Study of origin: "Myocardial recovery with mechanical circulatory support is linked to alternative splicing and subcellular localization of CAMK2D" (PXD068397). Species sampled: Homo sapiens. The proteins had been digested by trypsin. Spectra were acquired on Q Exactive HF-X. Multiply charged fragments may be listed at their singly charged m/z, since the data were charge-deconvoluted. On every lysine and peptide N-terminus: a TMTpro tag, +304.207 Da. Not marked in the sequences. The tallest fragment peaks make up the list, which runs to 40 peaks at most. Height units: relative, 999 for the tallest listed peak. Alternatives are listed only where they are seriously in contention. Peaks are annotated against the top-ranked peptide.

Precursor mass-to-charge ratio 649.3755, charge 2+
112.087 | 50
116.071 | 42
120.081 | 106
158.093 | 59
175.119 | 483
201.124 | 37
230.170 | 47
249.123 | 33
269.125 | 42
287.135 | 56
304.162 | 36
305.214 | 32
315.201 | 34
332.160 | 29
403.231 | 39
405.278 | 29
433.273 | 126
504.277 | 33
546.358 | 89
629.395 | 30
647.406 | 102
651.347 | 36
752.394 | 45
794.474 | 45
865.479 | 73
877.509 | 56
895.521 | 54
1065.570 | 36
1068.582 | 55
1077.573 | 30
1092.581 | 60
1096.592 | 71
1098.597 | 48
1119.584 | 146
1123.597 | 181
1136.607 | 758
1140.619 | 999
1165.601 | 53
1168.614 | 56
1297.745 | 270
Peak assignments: y1 = 175.119, prec = 1297.745, b1 = 433.273, immonium F = 120.081, b3 = 647.406, b2 = 546.358, y7 = 865.479, y1-NH3 = 158.093, y2-NH3 = 287.135, b5-H2O = 877.509, b5 = 895.521, immonium R-NH3 = 112.087, b4 = 794.474, y6 = 752.394, y3 = 403.231, y2 = 304.162, y5 = 651.347, y4 = 504.277, intact tag = 305.214, b3-H2O = 629.395, a1 = 405.278
ID: QLTFTVER, probability 99%
Precursor mass error: +0.2 ppm; Matched intensity: 40%; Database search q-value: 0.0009; Source protein: Titin (TTN, Q8WZ42); Position in protein: 29527-29534; Order not shown by the fragments: none